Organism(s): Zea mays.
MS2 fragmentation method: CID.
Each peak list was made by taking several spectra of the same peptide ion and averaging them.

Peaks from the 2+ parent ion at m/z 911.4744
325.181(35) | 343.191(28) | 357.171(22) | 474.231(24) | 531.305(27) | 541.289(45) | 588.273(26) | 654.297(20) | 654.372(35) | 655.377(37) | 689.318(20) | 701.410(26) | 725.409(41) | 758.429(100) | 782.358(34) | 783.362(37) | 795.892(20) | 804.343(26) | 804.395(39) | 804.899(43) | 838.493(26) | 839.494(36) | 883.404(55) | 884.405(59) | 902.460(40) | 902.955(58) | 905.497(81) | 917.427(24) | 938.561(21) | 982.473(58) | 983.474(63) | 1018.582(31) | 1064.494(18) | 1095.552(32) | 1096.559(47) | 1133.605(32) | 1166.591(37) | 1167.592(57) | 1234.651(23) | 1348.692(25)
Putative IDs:
1. LTQMNTDLFGGIDAVVK (0.99)
Elemental formula: C80H132N20O26S
Calculated monoisotopic mass: 1820.9342 Da
Share of listed intensity explained: 51%
Backbone bonds with an ion: 10 of 16
Residues whose order the peaks leave open: L1-T2, G11-I12, D13-K17
Peaks accounted for:
325.181(35) b3-H2O | 343.191(28) b3 | 357.171(22) GIDA internal | 474.231(24) b4 | 531.305(27) y5 | 541.289(45) none | 588.273(26) b5 | 654.297(20) none | 654.372(35) none | 655.377(37) none | 689.318(20) b6 | 701.410(26) y7 | 725.409(41) none | 758.429(100) y8 | 782.358(34) none | 783.362(37) none | 795.892(20) y15-NH3(2+) | 804.343(26) b7 | 804.395(39) y15(2+) | 804.899(43) y15(2+) 13C | 838.493(26) none | 839.494(36) none | 883.404(55) none | 884.405(59) none | 902.460(40) precursor-H2O(2+) | 902.955(58) precursor-NH3(2+) | 905.497(81) y9 | 917.427(24) b8 | 938.561(21) none | 982.473(58) none | 983.474(63) none | 1018.582(31) y10 | 1064.494(18) b9 | 1095.552(32) none | 1096.559(47) none | 1133.605(32) y11 | 1166.591(37) none | 1167.592(57) none | 1234.651(23) y12 | 1348.692(25) y13